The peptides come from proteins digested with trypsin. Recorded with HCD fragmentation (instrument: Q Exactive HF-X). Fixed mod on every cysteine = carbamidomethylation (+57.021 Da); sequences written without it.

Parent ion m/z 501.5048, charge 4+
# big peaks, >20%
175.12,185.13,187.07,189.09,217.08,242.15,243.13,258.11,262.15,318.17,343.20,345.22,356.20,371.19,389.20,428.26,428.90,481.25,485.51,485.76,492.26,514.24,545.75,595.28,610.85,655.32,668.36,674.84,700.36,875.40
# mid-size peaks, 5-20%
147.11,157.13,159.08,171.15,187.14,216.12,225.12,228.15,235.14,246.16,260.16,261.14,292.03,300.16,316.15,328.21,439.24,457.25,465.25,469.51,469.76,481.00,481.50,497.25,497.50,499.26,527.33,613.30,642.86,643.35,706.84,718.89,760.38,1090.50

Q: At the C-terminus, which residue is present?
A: That is arginine (R).

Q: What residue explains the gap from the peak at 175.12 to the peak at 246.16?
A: With a residue mass of 71.04, alanine (A) matches the gap of 71.04.

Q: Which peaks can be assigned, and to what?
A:
175.12: y1
246.16: y2
345.22: y3
492.26: y4
428.90: y10+++
700.36: y11++
228.15: b2
356.20: b3
706.84: b11++
428.26: y4-CH4SO
527.33: y5-CH4SO
668.36: y11-CH4SO++
439.24: b4-CH4SO
655.32: b6-CH4SO
328.21: a3
485.51: precursor-CH4SO++++
497.25: precursor-NH3++++
485.76: precursor-CH4SO++++ iso1
497.50: precursor-NH3++++ iso1

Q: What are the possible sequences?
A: RAQM[+15.9949]TDFDRFKVM[+15.9949]VAR
Confidence: 95%

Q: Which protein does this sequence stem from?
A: Large ribosomal subunit protein eL14 domain-containing protein (Esi_0118_0023, D7FI71), residues 101 to 116.